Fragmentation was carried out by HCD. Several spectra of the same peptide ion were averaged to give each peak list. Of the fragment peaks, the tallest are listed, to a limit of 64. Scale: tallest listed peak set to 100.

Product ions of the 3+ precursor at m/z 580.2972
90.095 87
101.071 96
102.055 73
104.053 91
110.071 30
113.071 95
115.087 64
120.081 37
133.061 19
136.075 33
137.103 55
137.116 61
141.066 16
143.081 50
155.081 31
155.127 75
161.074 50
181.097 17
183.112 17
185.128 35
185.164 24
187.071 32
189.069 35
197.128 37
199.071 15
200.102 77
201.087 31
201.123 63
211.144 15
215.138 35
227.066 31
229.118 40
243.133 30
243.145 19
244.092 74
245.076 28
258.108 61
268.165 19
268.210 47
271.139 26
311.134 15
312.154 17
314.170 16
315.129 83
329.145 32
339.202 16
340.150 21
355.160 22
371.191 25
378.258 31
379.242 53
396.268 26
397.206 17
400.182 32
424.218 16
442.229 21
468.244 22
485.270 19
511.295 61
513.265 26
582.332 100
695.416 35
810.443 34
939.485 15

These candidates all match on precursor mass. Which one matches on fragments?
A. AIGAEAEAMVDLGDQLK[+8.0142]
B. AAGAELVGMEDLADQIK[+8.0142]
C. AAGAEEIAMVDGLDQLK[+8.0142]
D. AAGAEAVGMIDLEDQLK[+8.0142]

Option B.

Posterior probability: 99%
Ion assignments: 101.07: Imm-Q; 102.06: Imm-E; 104.05: Imm-M; 115.09: a2; 137.12: y1-H2O; 143.08: b2; 155.13: y1; 200.10: b3; 243.15: a4; 258.11: GAE internal; 268.21: y2; 271.14: b4; 314.17: AEL internal; 315.13: ADQ internal; 329.15: AGAE internal; 371.19: GAEL internal; 378.26: y3-H2O; 379.24: y3-NH3; 396.27: y3; 400.18: b5; 485.27: a6; 511.30: y4; 513.27: b6; 582.33: y5; 695.42: y6; 810.44: y7; 939.49: y8